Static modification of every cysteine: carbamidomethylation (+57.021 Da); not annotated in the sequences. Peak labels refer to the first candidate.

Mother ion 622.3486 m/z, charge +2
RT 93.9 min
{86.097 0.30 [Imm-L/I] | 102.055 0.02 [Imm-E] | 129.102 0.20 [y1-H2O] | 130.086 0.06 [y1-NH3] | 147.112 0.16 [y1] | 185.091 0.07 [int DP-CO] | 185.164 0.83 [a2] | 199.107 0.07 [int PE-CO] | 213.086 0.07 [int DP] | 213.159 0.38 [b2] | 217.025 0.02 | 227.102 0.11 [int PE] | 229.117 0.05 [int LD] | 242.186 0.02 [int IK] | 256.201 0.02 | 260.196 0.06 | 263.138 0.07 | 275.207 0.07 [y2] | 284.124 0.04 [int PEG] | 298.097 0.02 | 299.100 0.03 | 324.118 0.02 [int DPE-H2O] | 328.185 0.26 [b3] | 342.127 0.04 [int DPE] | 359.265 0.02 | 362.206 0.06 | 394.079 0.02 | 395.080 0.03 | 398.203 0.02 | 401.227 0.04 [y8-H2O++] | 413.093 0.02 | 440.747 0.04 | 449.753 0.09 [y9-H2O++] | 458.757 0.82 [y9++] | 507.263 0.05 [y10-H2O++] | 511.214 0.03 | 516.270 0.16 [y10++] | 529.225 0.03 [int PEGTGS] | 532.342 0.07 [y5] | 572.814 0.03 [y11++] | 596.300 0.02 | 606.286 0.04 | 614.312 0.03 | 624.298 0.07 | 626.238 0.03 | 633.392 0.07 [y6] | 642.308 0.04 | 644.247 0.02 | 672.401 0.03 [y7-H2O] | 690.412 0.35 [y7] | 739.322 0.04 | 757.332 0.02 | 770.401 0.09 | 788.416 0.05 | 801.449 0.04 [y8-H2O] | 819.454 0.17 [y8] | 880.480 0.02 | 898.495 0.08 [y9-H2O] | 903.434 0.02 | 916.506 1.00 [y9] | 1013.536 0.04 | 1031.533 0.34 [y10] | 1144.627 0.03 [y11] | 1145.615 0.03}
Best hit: VLDPEGTGSIKK (0.99)
Modifications: none
Precursor error: +0.5 ppm
Share of listed intensity explained: 86%
Residues the ladder does not order: G8-I10

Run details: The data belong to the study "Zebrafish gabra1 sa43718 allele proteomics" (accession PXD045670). Organism of origin: Danio rerio. Proteomics of whole brain homogenates from zebrafish larvae carrying the gabra1 sa43718 nonsense allele compared with wildtype siblings. Pools of nine brains per genotype with two biological replicates were analysed to find proteins with abnormal expression after loss of gabra1 function. Conditions of this sample: material: whole brain homogenate. The enzyme used for digestion was trypsin. Acquisition was done on Q Exactive.